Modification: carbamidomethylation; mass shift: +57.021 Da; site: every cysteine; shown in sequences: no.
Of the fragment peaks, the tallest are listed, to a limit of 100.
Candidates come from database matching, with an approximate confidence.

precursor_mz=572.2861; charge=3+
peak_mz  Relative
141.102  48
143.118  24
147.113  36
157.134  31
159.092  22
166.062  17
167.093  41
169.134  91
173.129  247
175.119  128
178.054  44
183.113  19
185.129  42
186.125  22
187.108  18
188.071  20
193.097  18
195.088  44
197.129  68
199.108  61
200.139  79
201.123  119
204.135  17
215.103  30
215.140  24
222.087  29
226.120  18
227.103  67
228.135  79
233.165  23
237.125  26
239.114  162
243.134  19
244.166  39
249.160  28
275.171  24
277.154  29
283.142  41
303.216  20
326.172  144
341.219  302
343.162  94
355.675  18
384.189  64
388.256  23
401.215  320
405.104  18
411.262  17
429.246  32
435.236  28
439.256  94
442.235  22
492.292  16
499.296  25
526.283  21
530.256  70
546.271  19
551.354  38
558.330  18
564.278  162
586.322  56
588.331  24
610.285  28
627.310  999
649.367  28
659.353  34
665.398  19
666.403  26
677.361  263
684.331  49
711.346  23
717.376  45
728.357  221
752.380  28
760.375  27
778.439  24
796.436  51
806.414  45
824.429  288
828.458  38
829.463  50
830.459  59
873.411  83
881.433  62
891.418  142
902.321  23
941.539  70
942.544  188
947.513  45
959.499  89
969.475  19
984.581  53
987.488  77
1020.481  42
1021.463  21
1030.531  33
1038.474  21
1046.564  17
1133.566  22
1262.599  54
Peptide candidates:
1. THPVEIFYTPEPER, near certain, 99%
Modifications: none
Formula: C79H115N19O24
Backbone bonds with an ion: 10 of 13
Taxon: Mus musculus
Observed mass: 1713.836 Da
Order not shown by the fragments: T1-H2, P3-V4, P12-E13
Peak labels:
627.310  y5
401.215  y3
824.429  b7
677.361  b6
728.357  y6
564.278  b5
239.114  b2
326.172  int PVE
891.418  y7
175.119  y1
439.256  int PVEI
169.134  int PV-28
959.499  a8
873.411  y7-18
987.488  b8
530.256  y4
197.129  int PV
227.103  int PE
384.189  y3-17
199.108  int TP
586.322  int PVEIF
1262.599  y10-18
796.436  a7
806.414  b7-18
1020.481  y8-18
659.353  b6-18
435.236  b4
649.367  a6
610.285  y5-17
215.140  int EI-28
1133.566  y9-18
1021.463  y8-17
243.134  int EI
969.475  b8-18
546.271  b5-18
355.675  y6-18^2

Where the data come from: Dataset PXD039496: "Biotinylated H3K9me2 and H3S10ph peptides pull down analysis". Species of origin: Mus musculus. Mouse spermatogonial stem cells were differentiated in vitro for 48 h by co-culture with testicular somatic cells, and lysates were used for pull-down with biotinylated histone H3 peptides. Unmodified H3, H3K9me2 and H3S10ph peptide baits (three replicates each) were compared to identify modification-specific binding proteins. Conditions of this sample: strain: EGFP-SSC cell line; material: spermatogonial stem cell lysate; time: 48 h differentiation co-culture; extract: biotin-streptavidin peptide pull-down, on-bead digest. Digestion: trypsin. Note that the instrument was Orbitrap Fusion Lumos. Peaks come from MaxQuant's processed lists, in which most multiply charged fragments are given as 1+.